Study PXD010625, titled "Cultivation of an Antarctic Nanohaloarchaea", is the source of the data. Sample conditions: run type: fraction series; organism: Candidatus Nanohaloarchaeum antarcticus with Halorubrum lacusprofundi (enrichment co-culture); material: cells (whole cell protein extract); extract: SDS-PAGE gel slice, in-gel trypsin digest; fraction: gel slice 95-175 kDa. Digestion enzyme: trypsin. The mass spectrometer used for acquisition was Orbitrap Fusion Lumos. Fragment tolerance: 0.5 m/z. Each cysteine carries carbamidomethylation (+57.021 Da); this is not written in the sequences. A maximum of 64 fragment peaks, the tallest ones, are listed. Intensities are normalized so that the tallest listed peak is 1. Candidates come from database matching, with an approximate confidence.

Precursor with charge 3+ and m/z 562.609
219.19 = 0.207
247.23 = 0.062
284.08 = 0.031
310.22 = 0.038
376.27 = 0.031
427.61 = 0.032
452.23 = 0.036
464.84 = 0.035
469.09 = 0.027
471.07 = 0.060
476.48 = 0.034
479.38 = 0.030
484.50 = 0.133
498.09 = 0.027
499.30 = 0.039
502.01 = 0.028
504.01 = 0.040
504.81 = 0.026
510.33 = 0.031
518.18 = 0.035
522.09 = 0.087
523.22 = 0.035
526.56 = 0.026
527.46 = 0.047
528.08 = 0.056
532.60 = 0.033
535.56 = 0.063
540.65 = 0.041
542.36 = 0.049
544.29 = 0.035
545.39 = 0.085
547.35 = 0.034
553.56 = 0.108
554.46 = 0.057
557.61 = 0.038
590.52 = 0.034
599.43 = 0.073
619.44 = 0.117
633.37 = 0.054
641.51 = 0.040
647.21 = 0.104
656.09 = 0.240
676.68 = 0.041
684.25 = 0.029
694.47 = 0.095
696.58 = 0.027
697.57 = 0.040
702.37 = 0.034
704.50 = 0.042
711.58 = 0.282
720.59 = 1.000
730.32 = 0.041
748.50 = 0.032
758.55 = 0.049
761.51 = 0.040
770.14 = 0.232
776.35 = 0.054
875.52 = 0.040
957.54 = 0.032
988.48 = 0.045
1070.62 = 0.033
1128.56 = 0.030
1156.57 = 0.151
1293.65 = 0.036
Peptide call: FVEIDDERETPAHK
Confidence in the match: 99%
PTMs: none; Chemical formula: C73H112N20O26; Theoretical neutral mass: 1684.8057 Da; Bonds covered: 8 of 13; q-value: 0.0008; Precursor neutral mass: 1684.805 Da; Order not shown by the fragments: E7-E9, P11-A12, H13-K14
Peak labels: 219.19 is a(2); 247.23 is b(2); 284.08 is y(2); 376.27 is b(3); 452.23 is y(4); 484.50 is y(8)++; 553.56 is y(5); 599.43 is y(10)++; 647.21 is y(11)-H2O++ or y(11)-NH3++; 656.09 is y(11)++; 711.58 is y(12)-H2O++; 720.59 is y(12)++; 770.14 is y(13)++